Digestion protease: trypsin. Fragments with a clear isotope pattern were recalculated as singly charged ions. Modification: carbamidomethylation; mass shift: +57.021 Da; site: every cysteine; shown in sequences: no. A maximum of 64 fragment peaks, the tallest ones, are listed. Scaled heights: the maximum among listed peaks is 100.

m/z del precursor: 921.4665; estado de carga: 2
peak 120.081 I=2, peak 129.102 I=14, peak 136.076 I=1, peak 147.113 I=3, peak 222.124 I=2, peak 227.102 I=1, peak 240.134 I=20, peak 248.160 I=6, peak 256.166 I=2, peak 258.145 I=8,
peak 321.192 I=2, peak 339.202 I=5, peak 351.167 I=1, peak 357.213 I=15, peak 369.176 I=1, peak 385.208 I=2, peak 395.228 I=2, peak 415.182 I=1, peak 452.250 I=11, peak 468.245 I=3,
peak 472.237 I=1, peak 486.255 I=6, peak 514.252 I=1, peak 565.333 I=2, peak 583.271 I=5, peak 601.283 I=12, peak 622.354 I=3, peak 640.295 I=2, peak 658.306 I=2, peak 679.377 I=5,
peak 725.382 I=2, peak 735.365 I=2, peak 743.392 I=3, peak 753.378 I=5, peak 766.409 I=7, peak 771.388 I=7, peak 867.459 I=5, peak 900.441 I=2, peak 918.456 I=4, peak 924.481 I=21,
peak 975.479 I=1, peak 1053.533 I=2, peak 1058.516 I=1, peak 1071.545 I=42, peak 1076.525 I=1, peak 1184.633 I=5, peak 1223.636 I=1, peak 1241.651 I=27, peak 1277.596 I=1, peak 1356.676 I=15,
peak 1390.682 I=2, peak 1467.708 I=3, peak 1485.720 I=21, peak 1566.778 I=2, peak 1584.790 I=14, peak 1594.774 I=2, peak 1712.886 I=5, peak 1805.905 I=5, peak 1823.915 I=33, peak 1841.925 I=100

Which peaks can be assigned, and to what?
147.113 (y1 +K); 248.160 (y2 +T); 395.228 (y3 +F); 452.250 (y4 +G); 565.333 (y5 +I); 622.354 (y6 +G); 679.377 (y7 +G); 766.409 (y8 +S); 867.459 (y9 +T); 924.481 (y10 +G); 1071.545 (y11 +F); 1184.633 (y12 +I); 1241.651 (y13 +G); 1356.676 (y14 +D); 1485.720 (y15 +E); 1584.790 (y16 +V); 1712.886 (y17 +K); 258.145 (b2 +EK); 357.213 (b3 +V); 486.255 (b4 +E); 601.283 (b5 +D); 658.306 (b6 +G); 771.388 (b7 +I); 918.456 (b8 +F); 975.479 (b9 +G); 1076.525 (b10 +T); 1277.596 (b13 +SGG); 1390.682 (b14 +I); 1594.774 (b16 +GF); 129.102 (y1-H2O); 1053.533 (y11-H2O); 1223.636 (y13-H2O); 1467.708 (y15-H2O); 1566.778 (y16-H2O); 240.134 (b2-H2O); 339.202 (b3-H2O); 468.245 (b4-H2O); 583.271 (b5-H2O); 640.295 (b6-H2O); 753.378 (b7-H2O); 900.441 (b8-H2O); 1058.516 (b10-H2O); 743.392 (a7); 1841.925 (precursor); 415.182 (int EDGI); 472.237 (int KVED); 120.081 (immonium F)

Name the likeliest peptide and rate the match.
EKVEDGIFGTSGGIGFTK - 99%